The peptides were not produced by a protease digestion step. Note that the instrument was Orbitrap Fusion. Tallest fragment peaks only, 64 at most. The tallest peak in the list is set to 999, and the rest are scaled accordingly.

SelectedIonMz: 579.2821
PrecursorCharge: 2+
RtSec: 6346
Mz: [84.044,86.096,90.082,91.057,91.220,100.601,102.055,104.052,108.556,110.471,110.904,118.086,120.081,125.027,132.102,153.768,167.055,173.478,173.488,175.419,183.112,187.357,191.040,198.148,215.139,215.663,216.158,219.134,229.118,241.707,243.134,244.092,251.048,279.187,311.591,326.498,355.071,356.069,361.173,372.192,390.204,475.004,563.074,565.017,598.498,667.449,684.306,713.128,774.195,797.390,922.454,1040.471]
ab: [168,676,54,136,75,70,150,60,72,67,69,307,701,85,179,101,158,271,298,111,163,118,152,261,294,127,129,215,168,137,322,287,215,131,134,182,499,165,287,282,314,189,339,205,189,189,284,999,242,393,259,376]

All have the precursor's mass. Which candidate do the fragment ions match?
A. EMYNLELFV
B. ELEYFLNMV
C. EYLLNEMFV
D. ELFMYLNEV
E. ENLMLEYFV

Choice D (ELFMYLNEV).

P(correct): 0.95
Labelled peaks: 118.086 is y1, 361.173 is y3, 243.134 is b2, 390.204 is b3, 684.306 is b5, 797.390 is b6, 1040.471 is b8, 229.118 is y2-H2O, 372.192 is b3-H2O, 102.055 is a1, 215.139 is a2, 84.044 is immonium E-H2O, 86.096 is immonium L/I, 104.052 is immonium M, 120.081 is immonium F